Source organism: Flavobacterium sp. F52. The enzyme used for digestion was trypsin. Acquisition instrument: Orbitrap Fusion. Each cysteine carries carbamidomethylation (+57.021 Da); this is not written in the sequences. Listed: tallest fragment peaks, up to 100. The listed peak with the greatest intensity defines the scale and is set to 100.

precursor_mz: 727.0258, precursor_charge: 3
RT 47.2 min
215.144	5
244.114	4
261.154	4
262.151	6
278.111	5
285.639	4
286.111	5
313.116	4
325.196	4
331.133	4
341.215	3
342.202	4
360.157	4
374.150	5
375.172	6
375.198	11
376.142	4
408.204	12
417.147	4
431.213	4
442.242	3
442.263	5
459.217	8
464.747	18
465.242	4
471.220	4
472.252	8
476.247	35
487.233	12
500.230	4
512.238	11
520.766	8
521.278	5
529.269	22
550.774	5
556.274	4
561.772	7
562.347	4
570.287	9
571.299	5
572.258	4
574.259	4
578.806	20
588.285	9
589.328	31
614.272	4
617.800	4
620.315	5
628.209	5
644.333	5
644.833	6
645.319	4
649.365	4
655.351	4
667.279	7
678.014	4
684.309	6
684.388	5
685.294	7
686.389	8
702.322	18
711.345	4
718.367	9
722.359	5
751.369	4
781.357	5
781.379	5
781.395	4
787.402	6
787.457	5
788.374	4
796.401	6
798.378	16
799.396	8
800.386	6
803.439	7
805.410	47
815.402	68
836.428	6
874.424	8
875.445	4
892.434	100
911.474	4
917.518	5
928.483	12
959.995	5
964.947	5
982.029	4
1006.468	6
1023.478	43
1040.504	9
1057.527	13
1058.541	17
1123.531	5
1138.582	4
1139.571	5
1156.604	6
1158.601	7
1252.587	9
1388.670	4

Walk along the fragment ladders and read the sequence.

Taking the precursor at m/z 727.0258 with its charge of 3+, we get a neutral mass of 2178.056 Da.

y series, C-terminal residue first, counted from water plus a proton (19.018):
y2 261.154: +242.136 = possibly E + L/I, or K + N (order not shown)
y3 375.198: +114.044 = N
y4 476.247: +101.049 = T
y5 589.328: +113.081 = L/I
y6 718.367: +129.039 = E
y7 805.410: +87.043 = S
y8 892.434: +87.024 = S
y9 1023.478: +131.044 = M
From: last y ion; to: whole peptide (MH+); difference: 1155.58 = unidentified residues

Take a proton (1.007) as the start and read the b series from the N-terminus:
b? 374.150: +373.143 = unidentified residues
b? 487.233: +113.083 = L/I
b? 588.285: +101.052 = T
b? 702.322: +114.037 = N
b? 815.402: +113.080 = L/I
b? 928.483: +113.081 = L/I
b? 1057.527: +129.044 = E
b? 1156.604: +99.077 = V

Together the steps give (373.143 Da)LTNLLEVMSSELTN(242.136 Da), with each open stretch written as its mass. Read L as L or I.

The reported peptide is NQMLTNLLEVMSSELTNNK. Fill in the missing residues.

The gap of 373.143 is NQM, calculated 373.142.
The gap of 242.136 is NK, calculated 242.138.
Calculated mass 2178.066 Da; observed 2178.056 Da.

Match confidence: 99%
Explained peaks: 261.154: y2; 341.215: NLL internal; 342.202: LEV internal; 360.157: EVM internal; 374.150: b3; 375.198: y3; 431.213: SELT internal; 442.263: LTNL internal; 459.217: y4-NH3; 476.247: y4; 487.233: b4; 512.238: y9(2+); 561.772: y10(2+); 588.285: b5; 589.328: y5; 684.309: b6-H2O; 685.294: b6-NH3; 702.322: b6; 718.367: y6; 787.402: y7-H2O; 788.374: y7-NH3; 796.401: y14(2+); 798.378: b7-NH3; 805.410: y7; 815.402: b7; 874.424: y8-H2O; 892.434: y8; 911.474: b8-NH3; 928.483: b8; 959.995: y17-H2O(2+); 1006.468: y9-NH3; 1023.478: y9; 1040.504: b9-NH3; 1057.527: b9; 1138.582: b10-H2O; 1139.571: b10-NH3; 1156.604: b10